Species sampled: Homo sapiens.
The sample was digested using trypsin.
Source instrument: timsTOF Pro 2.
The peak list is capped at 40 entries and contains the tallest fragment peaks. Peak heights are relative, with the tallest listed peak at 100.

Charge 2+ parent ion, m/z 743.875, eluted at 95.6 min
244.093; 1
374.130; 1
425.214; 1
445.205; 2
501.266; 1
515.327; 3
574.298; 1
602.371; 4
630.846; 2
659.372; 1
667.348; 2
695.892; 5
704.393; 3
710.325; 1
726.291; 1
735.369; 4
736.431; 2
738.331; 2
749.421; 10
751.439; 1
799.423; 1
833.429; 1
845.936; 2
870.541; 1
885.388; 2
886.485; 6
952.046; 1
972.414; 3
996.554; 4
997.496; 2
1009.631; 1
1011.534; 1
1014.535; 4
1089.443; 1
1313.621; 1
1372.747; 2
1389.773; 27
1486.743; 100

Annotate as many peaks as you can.
515.327 (y4), 602.371 (y5 +S), 749.421 (y6 +F), 886.485 (y7 +H), 1014.535 (y8 +Q), 630.846 (y10++ +FV), 374.130 (b3 +(-17.03)-QDF), 738.331 (b6 +VQH), 885.388 (b7 +F), 972.414 (b8 +S), 996.554 (y8-H2O), 710.325 (a6), 735.369 (precursor-NH3++), 1486.743 (precursor)

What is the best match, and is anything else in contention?
(-17.03)-QDFVQHFSQIVR
Confidence: 99%